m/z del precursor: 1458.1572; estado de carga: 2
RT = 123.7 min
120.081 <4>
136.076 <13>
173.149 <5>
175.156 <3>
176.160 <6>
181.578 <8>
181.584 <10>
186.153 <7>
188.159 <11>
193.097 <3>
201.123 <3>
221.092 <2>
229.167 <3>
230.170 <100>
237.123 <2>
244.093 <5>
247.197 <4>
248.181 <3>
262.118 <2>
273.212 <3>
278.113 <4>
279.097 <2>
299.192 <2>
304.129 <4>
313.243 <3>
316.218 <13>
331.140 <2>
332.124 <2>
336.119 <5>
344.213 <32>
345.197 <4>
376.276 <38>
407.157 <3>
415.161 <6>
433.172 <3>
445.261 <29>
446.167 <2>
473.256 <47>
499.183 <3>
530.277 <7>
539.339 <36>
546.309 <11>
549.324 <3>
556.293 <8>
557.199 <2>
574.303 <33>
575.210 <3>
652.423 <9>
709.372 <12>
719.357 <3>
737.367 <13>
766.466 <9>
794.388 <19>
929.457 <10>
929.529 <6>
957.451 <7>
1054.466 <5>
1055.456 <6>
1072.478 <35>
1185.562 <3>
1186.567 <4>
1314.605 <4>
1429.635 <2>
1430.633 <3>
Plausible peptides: {"[TMT6plex]-NETYGYDIEDS[Phospho]FNEYNIYK[TMT6plex]": "98%"}
Modifications: a TMT 6/10/11-plex tag on the N-terminus, phosphorylation on S11 and a TMT 6/10/11-plex tag on K19
Molecular formula: C123[13C]8H186N25[15N]2O46P
Calculated monoisotopic mass: 2914.2992 Da
Matched intensity: 83%
Cleavages seen: 15 of 18
Protein: Helicase SKI2W, putative (PF3D7_0909900, Q8I353)
Position in protein: 45-63
Protein's organism: Plasmodium falciparum
Residues whose order the peaks leave open: S11-E14
Assignments: 120.08 [imm(F)], 136.08 [imm(Y)], 193.10 [int. YG-CO], 221.09 [int. YG], 230.17 [intact tag], 244.09 [int. NE], 262.12 [int. FN], 278.11 [int. YN], 279.10 [int. YD], 316.22 [a1], 336.12 [int. GYD], 344.21 [b1], 376.28 [y1], 407.16 [int. NEY], 445.26 [a2], 473.26 [b2], 499.18 [int. YGYD], 539.34 [y2], 546.31 [a3], 556.29 [b3-H2O], 574.30 [b3], 652.42 [y3], 709.37 [a4], 719.36 [b4-H2O], 737.37 [b4], 766.47 [y4], 794.39 [b5], 929.46 [a6], 929.53 [y5], 957.45 [b6], 1054.47 [b7-H2O], 1055.46 [b7-NH3], 1072.48 [b7], 1185.56 [b8], 1186.57 [b8 isotope], 1314.61 [b9], 1429.64 [b10], 1430.63 [b10 isotope]

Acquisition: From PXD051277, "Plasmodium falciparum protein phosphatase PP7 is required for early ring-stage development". The sample was taken from Plasmodium falciparum 3D7. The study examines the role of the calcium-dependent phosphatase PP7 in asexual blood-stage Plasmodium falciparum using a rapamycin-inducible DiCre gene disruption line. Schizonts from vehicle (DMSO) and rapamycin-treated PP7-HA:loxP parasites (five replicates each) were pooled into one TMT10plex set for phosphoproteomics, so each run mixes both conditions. Recorded for this sample: strain: 3D7 DiCre PP7-HA:loxP; material: schizonts (saponin-lysed parasite pellet); medium: RPMI 1640 with Albumax II in human erythrocytes; extract: SMOAC phosphopeptide enrichment, basic reversed-phase fractionation; tmt channels: vehicle (DMSO) vs rapamycin-induced PP7 disruption, 5 each; fraction: fraction 4. Digest: trypsin. Peptides were fragmented with HCD and the spectra were recorded on Orbitrap Eclipse.